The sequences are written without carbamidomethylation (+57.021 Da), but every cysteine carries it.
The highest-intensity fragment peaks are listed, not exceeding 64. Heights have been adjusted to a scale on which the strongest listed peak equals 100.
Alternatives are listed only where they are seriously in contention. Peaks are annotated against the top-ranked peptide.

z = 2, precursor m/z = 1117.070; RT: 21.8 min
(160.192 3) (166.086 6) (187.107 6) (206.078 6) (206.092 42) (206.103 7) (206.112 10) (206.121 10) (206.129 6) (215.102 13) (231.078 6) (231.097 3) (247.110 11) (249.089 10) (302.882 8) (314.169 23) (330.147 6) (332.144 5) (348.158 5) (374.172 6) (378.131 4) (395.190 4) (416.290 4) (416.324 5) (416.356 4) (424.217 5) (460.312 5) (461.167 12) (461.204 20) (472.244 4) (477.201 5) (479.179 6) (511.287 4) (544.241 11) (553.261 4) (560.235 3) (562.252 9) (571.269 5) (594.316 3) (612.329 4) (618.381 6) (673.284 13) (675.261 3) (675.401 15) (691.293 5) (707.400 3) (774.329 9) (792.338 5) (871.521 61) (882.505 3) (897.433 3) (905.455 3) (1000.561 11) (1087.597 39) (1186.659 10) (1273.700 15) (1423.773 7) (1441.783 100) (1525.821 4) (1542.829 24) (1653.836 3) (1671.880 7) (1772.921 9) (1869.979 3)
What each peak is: 187.11 a2+; 215.10 b2+; 231.08 internal-M[Oxidation]T-H2O; 231.10 internal-TQ[Deamidated]; 247.11 internal-VM[Oxidation]; 249.09 internal-M[Oxidation]T; 314.17 b3+; 330.15 internal-VM[Oxidation]T-H2O; 332.14 internal-TQ[Deamidated]T; 348.16 internal-VM[Oxidation]T; 378.13 internal-M[Oxidation]TQ[Deamidated]; 460.31 y4+; 461.20 b4+; 477.20 internal-VM[Oxidation]TQ[Deamidated]; 479.18 internal-M[Oxidation]TQ[Deamidated]T; 511.29 internal-PVGGTV; 544.24 b5-H2O+; 562.25 b5+; 571.27 internal-PASVSE; 618.38 y6+; 673.28 b6-H2O+; 675.40 y7+; 691.29 b6+; 774.33 b7-H2O+; 792.34 b7+; 871.52 y9+; 1000.56 y10+; 1087.60 y11+; 1186.66 y12+; 1273.70 y13+; 1423.77 y15-H2O+; 1441.78 y15+; 1542.83 y16+; 1671.88 y17+; 1772.92 y18+
What it could be: {"DVVM[Oxidation]TQ[Deamidated]TPASVSEPVGGTVTIK": 0.99}
Modified residues: oxidation on M4 and deamidation on Q6; Calculated mass: 2232.1195 Da; Share of listed intensity explained: 73%; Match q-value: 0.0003; Order taken from the database: D1-V2, P8-A9, P14-V15, G17-T18, V19-K22

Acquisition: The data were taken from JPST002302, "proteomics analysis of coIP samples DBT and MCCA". The sample comes from Mus musculus. The sample: genotype: wild type; treatment: anti-DBT antibody pull-down. The proteins were cleaved with trypsin. Spectra were acquired by HCD fragmentation; the instrument was Q Exactive.